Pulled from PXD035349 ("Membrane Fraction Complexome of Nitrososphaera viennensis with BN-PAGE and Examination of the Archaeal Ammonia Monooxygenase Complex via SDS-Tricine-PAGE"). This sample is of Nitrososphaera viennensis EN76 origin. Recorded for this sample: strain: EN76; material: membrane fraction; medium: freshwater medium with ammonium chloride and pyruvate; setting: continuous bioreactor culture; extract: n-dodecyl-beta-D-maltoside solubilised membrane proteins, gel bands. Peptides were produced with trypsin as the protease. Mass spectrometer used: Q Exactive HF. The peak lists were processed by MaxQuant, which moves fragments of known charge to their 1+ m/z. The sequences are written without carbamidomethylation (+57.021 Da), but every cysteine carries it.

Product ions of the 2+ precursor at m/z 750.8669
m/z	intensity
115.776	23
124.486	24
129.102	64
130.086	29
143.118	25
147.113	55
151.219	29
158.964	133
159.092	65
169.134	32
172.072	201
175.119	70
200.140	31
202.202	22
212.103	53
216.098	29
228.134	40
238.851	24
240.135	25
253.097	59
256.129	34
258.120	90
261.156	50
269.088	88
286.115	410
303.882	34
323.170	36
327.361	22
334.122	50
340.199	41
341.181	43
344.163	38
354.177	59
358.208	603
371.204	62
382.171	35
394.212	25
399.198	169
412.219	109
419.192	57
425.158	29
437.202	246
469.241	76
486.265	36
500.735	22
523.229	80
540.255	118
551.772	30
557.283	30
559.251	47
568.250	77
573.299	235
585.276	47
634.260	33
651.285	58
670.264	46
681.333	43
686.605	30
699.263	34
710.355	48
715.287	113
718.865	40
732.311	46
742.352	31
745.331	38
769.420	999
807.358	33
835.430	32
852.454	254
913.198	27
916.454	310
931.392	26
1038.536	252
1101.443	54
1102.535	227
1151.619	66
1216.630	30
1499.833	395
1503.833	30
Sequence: NGNLWM[+15.9949]PVSQPNK
Conf.: 99%
Alternatives: none close
Modifications: oxidation on M6
Formula: C65H101N19O20S
Theoretical neutral mass: 1499.7191 Da
Mass error: +0.1 ppm
Explained intensity: 70%
Backbone bonds with an ion: 10 of 12
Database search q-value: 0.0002
Species: Nitrososphaera viennensis
Measured neutral mass: 1499.719 Da
Identified fragments: y1-H2O = 129.102; y1-NH3 = 130.086; y1 = 147.113; imm. W = 159.092; b2 = 172.072; internal-NL-CO = 200.140; internal-PN = 212.103; internal-SQ = 216.098; internal-NL = 228.134; a3 = 258.120; y2 = 261.156; b3-NH3 = 269.088; b3 = 286.115; internal-WM[+15.9949] = 334.122; y3-H2O = 340.199; y3-NH3 = 341.181; internal-M[+15.9949]PV = 344.163; y3 = 358.208; a4 = 371.204; b4-NH3 = 382.171; b4 = 399.198; internal-PVSQ = 412.219; y4-NH3 = 469.241; y4 = 486.265; y9^2 = 551.772; a5 = 557.283; b5-NH3 = 568.250; y5 = 573.299; b5 = 585.276; b6-NH3 = 715.287; prec-CH4SO^2 = 718.865; b6 = 732.311; prec-NH3^2 = 742.352; y7 = 769.420; y8-CH4SO = 852.454; y8 = 916.454; y9-CH4SO = 1038.536; y9 = 1102.535; y10-CH4SO = 1151.619